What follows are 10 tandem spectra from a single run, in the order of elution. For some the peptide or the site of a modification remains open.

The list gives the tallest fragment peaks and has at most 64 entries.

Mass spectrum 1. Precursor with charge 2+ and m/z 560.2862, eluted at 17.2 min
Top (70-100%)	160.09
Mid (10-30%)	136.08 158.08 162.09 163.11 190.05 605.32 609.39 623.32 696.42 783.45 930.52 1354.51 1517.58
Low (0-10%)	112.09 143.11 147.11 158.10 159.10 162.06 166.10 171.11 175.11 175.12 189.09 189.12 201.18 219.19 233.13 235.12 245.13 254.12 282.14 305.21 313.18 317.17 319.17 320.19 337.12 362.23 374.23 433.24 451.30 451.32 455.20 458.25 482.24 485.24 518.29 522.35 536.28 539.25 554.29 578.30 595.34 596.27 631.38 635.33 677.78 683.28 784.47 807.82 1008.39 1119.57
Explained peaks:
451.32 → y1 +K[+304.2054]
522.35 → y2 +A
609.39 → y3 +S
696.42 → y4 +S
783.45 → y5 +S
930.52 → y6 +F
190.05 → b1 +[+42.0106]-M[+15.9949]
337.12 → b2 +F
162.06 → a1
1119.57 → prec
305.21 → whole tag
Sequence: [+42.0106]-M[+15.9949]FSSSAK[+304.2054], probability 0.90
PTMs: acetylation on the N-terminus, oxidation on M1 and an iTRAQ 8-plex tag on K7

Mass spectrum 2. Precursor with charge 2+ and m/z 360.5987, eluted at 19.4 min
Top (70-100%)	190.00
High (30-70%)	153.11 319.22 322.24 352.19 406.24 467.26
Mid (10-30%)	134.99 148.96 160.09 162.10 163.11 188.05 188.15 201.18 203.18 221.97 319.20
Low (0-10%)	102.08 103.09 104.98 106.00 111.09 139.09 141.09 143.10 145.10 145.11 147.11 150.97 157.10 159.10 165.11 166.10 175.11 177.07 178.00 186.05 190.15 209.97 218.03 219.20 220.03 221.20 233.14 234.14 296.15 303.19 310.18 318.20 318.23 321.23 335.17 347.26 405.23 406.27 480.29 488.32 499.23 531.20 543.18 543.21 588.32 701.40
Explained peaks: -
Sequence: no peptide assigned

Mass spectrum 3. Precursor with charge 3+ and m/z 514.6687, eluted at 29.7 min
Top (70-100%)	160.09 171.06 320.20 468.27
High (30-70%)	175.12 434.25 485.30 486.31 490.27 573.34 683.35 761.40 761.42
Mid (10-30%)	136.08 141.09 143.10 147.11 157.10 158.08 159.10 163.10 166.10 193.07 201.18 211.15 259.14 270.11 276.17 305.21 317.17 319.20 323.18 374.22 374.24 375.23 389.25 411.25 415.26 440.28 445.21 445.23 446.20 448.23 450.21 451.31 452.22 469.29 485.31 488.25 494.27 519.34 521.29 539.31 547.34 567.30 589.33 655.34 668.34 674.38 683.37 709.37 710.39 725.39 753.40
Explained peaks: -
Sequence: no reliable match

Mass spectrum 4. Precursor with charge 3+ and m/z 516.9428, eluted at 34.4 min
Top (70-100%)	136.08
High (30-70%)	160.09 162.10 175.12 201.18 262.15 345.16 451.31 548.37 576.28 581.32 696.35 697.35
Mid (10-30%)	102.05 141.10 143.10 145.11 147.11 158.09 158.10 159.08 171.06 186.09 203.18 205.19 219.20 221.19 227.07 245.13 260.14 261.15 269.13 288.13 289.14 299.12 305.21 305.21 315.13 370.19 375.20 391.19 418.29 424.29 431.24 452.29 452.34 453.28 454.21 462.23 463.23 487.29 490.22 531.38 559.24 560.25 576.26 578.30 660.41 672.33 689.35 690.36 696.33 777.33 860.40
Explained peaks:
175.12 → y1 +R
262.15 → y2 +S
160.09 → y3++ +G
576.28 → y5 +EQ
418.29 → b1 +[+304.2054]-L
531.38 → b2 +L
158.09 → y1-NH3
245.13 → y2-NH3
559.24 → y5-NH3
102.05 → Imm-E
305.21 → whole tag
Sequence: [+304.2054]-LLPESEEQGSR, probability 0.40

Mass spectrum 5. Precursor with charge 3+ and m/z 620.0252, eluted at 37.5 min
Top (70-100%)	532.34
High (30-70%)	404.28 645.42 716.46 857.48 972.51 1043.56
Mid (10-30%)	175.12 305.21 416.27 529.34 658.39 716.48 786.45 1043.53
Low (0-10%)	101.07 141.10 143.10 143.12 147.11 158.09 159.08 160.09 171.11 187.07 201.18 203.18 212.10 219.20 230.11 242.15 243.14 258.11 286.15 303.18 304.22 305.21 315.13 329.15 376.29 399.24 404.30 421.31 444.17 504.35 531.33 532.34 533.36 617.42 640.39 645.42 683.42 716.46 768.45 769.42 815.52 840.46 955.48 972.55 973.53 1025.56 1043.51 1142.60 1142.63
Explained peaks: -
Sequence: unassigned

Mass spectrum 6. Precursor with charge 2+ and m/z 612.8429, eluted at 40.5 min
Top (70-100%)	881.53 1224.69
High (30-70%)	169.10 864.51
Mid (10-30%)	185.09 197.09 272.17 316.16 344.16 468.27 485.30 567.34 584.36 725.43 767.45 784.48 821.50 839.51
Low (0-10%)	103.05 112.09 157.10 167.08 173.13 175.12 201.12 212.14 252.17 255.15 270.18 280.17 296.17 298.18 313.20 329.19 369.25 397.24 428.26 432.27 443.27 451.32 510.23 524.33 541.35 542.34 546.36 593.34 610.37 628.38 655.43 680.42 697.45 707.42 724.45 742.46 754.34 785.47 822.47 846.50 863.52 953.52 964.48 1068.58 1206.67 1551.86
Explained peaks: -
Sequence: no confident match

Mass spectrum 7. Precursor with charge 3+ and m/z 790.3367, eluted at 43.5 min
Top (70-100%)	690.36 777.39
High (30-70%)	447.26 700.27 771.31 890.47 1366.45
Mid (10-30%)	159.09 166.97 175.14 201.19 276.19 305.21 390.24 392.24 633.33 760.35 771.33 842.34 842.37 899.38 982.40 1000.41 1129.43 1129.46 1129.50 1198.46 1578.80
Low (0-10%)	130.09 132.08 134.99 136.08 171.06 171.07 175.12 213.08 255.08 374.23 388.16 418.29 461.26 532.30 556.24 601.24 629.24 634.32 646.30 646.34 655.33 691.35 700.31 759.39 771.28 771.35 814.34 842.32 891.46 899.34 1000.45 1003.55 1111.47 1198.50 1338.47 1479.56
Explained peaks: -
Sequence: unidentified

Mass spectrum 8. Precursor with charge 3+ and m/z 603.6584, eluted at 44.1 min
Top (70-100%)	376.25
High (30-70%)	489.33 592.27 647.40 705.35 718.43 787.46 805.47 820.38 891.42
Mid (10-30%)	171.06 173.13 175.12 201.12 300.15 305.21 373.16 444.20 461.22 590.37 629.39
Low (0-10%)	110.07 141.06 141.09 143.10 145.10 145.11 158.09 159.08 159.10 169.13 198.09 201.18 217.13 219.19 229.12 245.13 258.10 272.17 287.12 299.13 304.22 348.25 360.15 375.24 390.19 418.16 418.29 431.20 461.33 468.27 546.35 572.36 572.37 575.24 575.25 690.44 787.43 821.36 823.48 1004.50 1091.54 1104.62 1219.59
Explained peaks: -
Sequence: none found

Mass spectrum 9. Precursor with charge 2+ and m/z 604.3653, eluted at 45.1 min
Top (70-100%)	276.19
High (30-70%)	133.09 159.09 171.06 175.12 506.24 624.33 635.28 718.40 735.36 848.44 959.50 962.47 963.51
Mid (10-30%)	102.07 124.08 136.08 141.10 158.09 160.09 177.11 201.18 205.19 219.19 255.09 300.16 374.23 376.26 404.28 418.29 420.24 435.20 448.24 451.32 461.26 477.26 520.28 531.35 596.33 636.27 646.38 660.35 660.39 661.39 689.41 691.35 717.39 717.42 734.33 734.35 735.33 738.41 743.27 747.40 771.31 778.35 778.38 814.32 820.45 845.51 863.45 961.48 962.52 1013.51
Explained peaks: -
Sequence: no peptide assigned

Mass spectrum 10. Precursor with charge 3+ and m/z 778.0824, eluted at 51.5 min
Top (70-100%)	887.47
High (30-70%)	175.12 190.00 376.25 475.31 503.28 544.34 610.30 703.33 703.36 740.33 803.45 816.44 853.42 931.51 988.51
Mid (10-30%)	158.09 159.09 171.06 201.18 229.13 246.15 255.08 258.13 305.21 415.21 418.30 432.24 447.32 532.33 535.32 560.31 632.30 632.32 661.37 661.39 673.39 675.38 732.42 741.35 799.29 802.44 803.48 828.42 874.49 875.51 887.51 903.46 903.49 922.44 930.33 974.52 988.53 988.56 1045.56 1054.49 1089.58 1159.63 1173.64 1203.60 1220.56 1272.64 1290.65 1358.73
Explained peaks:
175.12 → y1 +R
560.31 → y5
673.39 → y6 +L
802.44 → y7 +E
903.49 → y8 +T
974.52 → y9 +A
1045.56 → y10 +A
1173.64 → y11 +Q
418.30 → b1 +[+304.2054]-L
532.33 → b2 +N
661.39 → b3 +E
732.42 → b4 +A
803.45 → b5 +A
874.49 → b6 +A
931.51 → b7 +G
158.09 → y1-NH3
Sequence: [+304.2054]-LNEAAAGLNQAATELVQASR selected as M+1, probability 0.90
PTMs: an iTRAQ 8-plex tag on the N-terminus

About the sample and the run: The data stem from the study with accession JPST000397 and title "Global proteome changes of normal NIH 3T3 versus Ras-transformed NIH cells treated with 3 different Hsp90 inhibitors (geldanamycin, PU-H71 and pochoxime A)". Sample from Mus musculus. Experimental condition: material: cultured fibroblast cells; time: 24 h treatment; medium: DMEM with 10% fetal bovine serum; mixed in run: normal NIH-3T3 and Ras-transformed NIH-3T3 cells treated with vehicle (DMSO), geldanamycin, PU-H71 or pochoxime A. The proteins underwent trypsin digestion. Spectrometer: TripleTOF 5600.